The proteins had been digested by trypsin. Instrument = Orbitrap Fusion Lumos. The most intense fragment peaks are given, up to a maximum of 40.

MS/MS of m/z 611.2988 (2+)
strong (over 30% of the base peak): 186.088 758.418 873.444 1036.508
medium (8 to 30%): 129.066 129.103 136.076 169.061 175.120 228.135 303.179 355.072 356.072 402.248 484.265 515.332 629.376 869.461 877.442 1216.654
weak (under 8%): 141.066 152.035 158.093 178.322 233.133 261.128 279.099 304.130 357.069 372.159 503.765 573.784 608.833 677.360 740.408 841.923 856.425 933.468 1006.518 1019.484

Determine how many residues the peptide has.
10 amino acid residues.

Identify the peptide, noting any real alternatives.
GQYDENLVQR
Probability correct: 99%
Competing matches: none found

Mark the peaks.
136.076 -> imm Y | 158.093 -> a2 | 169.061 -> b2-NH3 | 175.120 -> y1 | 186.088 -> b2 | 228.135 -> internal NL | 279.099 -> internal YD | 303.179 -> y2 | 402.248 -> y3 | 515.332 -> y4 | 573.784 -> y9-H2O++ | 629.376 -> y5 | 740.408 -> y6-H2O | 758.418 -> y6 | 856.425 -> y7-NH3 | 873.444 -> y7 | 1019.484 -> y8-NH3 | 1036.508 -> y8

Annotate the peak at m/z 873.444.
m/z 873.444 is identified as y7, representing the last 7 residues (DENLVQR), charge 1+.

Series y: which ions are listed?
y1, y2, y3, y4, y5, y6, y7 and y8.